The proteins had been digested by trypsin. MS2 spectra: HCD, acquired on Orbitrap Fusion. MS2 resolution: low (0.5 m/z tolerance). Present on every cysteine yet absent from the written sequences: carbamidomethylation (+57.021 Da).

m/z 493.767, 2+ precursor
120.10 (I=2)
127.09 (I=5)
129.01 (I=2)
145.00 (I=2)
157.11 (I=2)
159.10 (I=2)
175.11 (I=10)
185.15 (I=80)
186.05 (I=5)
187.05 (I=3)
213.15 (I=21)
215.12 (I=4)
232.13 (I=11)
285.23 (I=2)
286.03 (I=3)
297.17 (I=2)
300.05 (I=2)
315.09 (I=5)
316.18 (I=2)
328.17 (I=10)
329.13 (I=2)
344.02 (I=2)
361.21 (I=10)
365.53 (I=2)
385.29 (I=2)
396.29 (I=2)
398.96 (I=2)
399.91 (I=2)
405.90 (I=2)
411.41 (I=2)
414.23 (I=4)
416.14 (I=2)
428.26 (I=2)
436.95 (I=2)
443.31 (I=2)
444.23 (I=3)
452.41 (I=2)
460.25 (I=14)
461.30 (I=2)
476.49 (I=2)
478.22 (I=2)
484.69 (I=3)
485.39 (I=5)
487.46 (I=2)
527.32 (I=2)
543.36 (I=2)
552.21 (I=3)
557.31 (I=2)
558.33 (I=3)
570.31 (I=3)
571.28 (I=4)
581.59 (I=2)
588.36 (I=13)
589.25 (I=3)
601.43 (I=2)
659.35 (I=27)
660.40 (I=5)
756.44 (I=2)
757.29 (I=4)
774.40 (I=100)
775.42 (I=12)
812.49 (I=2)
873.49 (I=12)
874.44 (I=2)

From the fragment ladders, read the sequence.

The precursor's neutral mass is 985.519 Da, given m/z 493.767 and charge 2+.

We read the y series from the C-terminus, starting from water plus a proton (19.018):
y1 175.11: +156.09 = R
y2 232.13: +57.02 = G
y3 361.21: +129.08 = E
y4 460.25: +99.04 = V
y5 588.36: +128.11 = K/Q
y6 659.35: +70.99 = A
y7 774.40: +115.05 = D
y8 873.49: +99.09 = V
From: last y ion; to: whole peptide (MH+); difference: 113.04 = L/I

b series, N-terminal residue first, counted from a proton (1.007):
b2 213.15: +212.14 = a gap, perhaps D + P, or L/I + V
b3 328.17: +115.02 = D
b5 527.32: +199.15 = a gap, perhaps A + K/Q
b? 812.49: +285.17 = a gap, perhaps E + R, or V + W
The whole peptide (MH+ - H2O) lies 156.03 above the last b ion, matching R

The matching sequence is IVDAQVEGR, which has a calculated mass of 985.519 Da. These steps cannot tell L from I or K from Q.

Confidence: near certain, 99%
Peak assignments: 157.11 -> y1-H2O | 175.11 -> y1 | 185.15 -> a2 | 213.15 -> b2 | 215.12 -> y2-NH3 | 232.13 -> y2 | 328.17 -> b3 | 361.21 -> y3 | 460.25 -> y4 | 461.30 -> y4 M+1 | 527.32 -> b5 | 570.31 -> y5-H2O | 571.28 -> y5-NH3 | 588.36 -> y5 | 589.25 -> y5 M+1 | 659.35 -> y6 | 660.40 -> y6 M+1 | 756.44 -> y7-H2O | 757.29 -> y7-NH3 | 774.40 -> y7 | 775.42 -> y7 M+1 | 812.49 -> b8 | 873.49 -> y8 | 874.44 -> y8 M+1